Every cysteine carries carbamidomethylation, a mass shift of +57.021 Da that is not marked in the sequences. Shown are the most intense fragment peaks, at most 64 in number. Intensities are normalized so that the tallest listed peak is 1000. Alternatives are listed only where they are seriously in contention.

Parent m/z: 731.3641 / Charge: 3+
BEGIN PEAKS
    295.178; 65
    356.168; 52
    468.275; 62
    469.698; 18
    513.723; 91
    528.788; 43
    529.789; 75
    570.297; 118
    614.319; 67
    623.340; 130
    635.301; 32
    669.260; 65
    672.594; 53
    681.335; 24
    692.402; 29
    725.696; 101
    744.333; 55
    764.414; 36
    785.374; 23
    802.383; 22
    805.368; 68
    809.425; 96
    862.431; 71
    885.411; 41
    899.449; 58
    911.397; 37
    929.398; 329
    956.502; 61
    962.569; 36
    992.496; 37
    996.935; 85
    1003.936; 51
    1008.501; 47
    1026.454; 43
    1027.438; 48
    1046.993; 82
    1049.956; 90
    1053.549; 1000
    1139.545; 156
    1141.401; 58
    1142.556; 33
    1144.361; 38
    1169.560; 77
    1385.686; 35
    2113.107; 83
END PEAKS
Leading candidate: AFHITN[Deamidated]DEPIPFWTFLSR
Estimated confidence: 95%
Modifications: deamidation on N6; Error: -1.5 ppm; Explained intensity: 59%; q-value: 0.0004
Assigned peaks:
mz,ion
356.168,b3
513.723,b9++
570.297,b5
623.340,y5
725.696,precursor-NH3+++
785.374,b13++
809.425,y6
862.431,y14++
911.397,b8-H2O
929.398,b8
956.502,y7
1026.454,b9
1053.549,y8
1139.545,b10

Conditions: The sample comes from Mus musculus. Proteolysis: trypsin. The experiment used timsTOF Pro as its mass spectrometer. Charge deconvolution was applied to those fragments whose charge was readable.